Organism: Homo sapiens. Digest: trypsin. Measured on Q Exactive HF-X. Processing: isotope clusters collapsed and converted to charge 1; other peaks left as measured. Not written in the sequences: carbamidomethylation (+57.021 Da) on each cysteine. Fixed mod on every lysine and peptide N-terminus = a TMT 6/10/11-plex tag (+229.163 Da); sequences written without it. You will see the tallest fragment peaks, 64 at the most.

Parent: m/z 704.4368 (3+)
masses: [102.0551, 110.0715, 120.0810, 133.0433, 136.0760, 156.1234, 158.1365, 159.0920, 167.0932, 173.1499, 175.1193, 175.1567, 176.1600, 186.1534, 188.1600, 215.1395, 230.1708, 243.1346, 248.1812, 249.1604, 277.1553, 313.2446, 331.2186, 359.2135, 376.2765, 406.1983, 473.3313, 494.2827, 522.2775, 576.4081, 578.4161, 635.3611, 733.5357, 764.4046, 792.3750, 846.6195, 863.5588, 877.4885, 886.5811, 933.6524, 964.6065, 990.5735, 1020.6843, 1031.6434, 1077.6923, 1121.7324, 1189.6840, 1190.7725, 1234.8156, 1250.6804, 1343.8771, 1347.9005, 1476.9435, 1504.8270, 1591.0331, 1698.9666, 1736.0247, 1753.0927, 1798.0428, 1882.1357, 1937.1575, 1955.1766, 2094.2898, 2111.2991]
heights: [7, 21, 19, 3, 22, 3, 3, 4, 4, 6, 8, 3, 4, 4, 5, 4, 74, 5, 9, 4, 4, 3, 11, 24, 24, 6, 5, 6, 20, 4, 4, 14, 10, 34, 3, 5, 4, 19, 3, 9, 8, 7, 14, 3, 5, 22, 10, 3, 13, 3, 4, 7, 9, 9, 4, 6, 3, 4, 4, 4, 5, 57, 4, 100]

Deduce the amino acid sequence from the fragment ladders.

Precursor record: m/z 704.4368 | charge 3+ | neutral mass 2110.289 Da.

The y series goes from the C-terminus, and its starting value is water plus a proton (19.018):
y1 376.2765: +357.2587 = K(+229.16)
y2 733.5357: +357.2592 = K(+229.16)
y3 846.6195: +113.0838 = L/I
y4 933.6524: +87.0329 = S
y5 1020.6843: +87.0319 = S
y6 1121.7324: +101.0481 = T
y7 1234.8156: +113.0832 = L/I
y8 1347.9005: +113.0849 = L/I
y9 1476.9435: +129.0430 = E
y11 1753.0927: +276.1492 = a gap that fits L/I + Y (order open)
From the last y ion to the intact peptide (MH+): 358.20 = E with the terminal +229.16

Reading the b ions from the N-terminus, with a proton (1.007) as the start:
b1 359.2135: +358.2062 = E with the terminal +229.16
b2 522.2775: +163.0640 = Y
b3 635.3611: +113.0836 = L/I
b4 764.4046: +129.0435 = E
b5 877.4885: +113.0839 = L/I
b6 990.5735: +113.0850 = L/I
b ion 1736.0247: +745.4512 = a stretch of undetermined residues
Final b -> MH+ less water: 357.26 = K(+229.16)

Peptide: EYIEIITSSIKK | calculated mass: 2110.286 Da. The masses do not tell L from I, so that choice is not read from the ladders.

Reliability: very high
What each peak is: 376.2765 y1, 733.5357 y2, 846.6195 y3, 933.6524 y4, 1020.6843 y5, 1121.7324 y6, 1234.8156 y7, 1347.9005 y8, 1476.9435 y9, 1753.0927 y11, 359.2135 b1, 522.2775 b2, 635.3611 b3, 764.4046 b4, 877.4885 b5, 990.5735 b6, 1736.0247 b11, 331.2186 a1, 494.2827 a2, 2111.2991 precursor, 406.1983 int. YIE, 102.0551 imm. E, 136.0760 imm. Y, 230.1708 intact tag